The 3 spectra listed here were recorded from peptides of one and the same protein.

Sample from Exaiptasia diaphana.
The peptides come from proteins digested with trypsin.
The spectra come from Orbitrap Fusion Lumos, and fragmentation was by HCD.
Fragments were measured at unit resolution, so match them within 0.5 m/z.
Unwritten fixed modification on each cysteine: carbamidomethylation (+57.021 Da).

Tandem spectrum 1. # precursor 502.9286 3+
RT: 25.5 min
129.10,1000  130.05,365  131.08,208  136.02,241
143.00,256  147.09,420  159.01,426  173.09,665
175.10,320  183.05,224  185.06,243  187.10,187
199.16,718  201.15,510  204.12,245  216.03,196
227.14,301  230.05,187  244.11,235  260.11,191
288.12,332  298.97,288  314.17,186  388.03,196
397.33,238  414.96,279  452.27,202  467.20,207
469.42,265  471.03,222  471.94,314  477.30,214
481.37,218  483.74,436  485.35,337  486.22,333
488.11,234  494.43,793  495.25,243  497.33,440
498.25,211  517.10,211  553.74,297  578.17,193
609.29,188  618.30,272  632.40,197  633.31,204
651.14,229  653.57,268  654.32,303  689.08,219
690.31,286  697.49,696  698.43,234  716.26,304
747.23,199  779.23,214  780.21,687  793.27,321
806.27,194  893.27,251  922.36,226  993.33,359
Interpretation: LSAELAESKTDNTK
ID confidence: near certain, 99%
Peak assignments: y1-H2O 129.10, y1 147.09, a2 173.09, b2-H2O 183.05, b2 201.15, a3 244.11, y7(2+) 397.33, y4 477.30, y10(2+) 553.74, y5 578.17, y11(2+) 618.30, y12(2+) 654.32, y13(2+) 697.49, y7 793.27, y8 922.36, y9 993.33

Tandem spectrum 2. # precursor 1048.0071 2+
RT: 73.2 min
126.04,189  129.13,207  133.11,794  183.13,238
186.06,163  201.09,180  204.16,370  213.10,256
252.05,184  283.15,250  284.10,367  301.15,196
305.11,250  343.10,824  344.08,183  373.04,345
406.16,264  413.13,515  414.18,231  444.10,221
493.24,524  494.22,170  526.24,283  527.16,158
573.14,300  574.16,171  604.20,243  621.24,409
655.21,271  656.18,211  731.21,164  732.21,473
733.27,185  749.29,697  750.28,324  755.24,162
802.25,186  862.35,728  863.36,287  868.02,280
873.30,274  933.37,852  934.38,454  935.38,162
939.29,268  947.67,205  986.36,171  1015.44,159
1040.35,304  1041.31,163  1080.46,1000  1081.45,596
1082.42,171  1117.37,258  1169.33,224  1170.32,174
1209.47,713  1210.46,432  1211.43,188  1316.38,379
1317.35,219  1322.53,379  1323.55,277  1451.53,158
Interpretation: VTCPDAELEFAIQQSTTGK
ID confidence: near certain, 99%
Peak assignments: b2-H2O 183.13, y2-H2O 186.06, b2 201.09, y2 204.16, y3 305.11, b3-H2O 343.10, y4 406.16, y5 493.24, y5+i 494.22, b5 573.14, y6-NH3 604.20, y6 621.24, y7-H2O 731.21, y7-NH3 732.21, y7-NH3+i 733.27, y7 749.29, y7+i 750.28, b7-H2O 755.24, y8 862.35, y8+i 863.36, y16(2+) 868.02, y9 933.37, y9+i 934.38, b9 1015.44, y10 1080.46, y10+i 1081.45, y11 1209.47, y11+i 1210.46, y12 1322.53, y12+i 1323.55, y13 1451.53

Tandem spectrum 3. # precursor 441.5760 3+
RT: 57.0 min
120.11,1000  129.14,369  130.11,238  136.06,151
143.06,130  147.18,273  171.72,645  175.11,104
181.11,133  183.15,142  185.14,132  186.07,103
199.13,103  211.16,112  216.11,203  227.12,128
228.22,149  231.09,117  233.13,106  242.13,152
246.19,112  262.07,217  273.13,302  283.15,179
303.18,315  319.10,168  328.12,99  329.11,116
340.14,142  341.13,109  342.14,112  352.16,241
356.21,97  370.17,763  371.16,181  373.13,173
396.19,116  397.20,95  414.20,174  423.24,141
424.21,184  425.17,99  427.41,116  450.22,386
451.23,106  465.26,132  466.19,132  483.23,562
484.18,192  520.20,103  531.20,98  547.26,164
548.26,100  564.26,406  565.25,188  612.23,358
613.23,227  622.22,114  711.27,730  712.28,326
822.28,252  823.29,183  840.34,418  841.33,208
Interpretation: KGSPLEFNFGVK
ID confidence: near certain, 99%
Peak assignments: Imm-F 120.11, y1-H2O 129.14, y1 147.18, b5(2+) 242.13, y2 246.19, b3 273.13, y3 303.18, a4 342.14, b4-H2O 352.16, y6(2+) 356.21, b4 370.17, b4+i 371.16, y4 450.22, y4+i 451.23, b5-H2O 465.26, b5-NH3 466.19, b5 483.23, b5+i 484.18, y5-NH3 547.26, y5 564.26, y5+i 565.25, b6 612.23, y6 711.27, y6+i 712.28, y7 840.34, y7+i 841.33

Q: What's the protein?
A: FERM domain-containing protein (A0A913X903).

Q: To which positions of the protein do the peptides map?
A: VTCPDAELEFAIQQSTTGK (9-27), KGSPLEFNFGVK (72-83), LSAELAESKTDNTK (515-528).

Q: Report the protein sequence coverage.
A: 45 of 565 residues, which is 8%.